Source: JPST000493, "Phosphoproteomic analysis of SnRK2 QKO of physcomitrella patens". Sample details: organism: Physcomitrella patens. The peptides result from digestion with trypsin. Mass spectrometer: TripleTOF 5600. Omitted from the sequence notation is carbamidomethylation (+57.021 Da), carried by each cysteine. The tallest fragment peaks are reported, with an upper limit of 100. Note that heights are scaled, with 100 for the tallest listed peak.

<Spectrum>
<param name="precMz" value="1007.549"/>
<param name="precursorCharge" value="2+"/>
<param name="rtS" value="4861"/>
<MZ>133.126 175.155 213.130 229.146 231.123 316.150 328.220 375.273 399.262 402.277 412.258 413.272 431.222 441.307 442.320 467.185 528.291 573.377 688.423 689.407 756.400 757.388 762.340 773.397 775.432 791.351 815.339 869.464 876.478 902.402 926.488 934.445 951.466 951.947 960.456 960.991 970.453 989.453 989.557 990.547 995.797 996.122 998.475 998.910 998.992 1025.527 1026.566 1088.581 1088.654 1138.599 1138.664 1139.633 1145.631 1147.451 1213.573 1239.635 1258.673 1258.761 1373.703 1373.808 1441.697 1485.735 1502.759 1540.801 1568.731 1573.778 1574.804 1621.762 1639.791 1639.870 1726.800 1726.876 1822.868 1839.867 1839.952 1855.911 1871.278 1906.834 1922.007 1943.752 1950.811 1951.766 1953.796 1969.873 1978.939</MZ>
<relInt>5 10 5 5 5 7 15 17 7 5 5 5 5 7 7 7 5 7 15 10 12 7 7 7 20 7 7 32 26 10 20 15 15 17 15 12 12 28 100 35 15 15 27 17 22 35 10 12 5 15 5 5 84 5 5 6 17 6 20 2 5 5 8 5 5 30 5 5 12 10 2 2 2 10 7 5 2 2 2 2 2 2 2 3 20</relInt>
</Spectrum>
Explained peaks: 573.377 = y5 | 775.432 = y7 +SD | 876.478 = y8 +T | 989.557 = y9 +I | 1145.631 = y11 +GV | 1258.761 = y12 +L | 869.464 = b8 | 926.488 = b9 +G | 1540.801 = b15 | 1639.870 = b16 +V | 1726.876 = b17 +S | 399.262 = internal VVSL
Top candidate: VDIIAEDLGVITSDVVSLR
Chance of being right: 0.85
Alternatives: none of these (confidence 0.15)
Share of listed intensity explained: 31%
Backbone bonds with an ion: 10 of 18
Observed mass: 2013.083 Da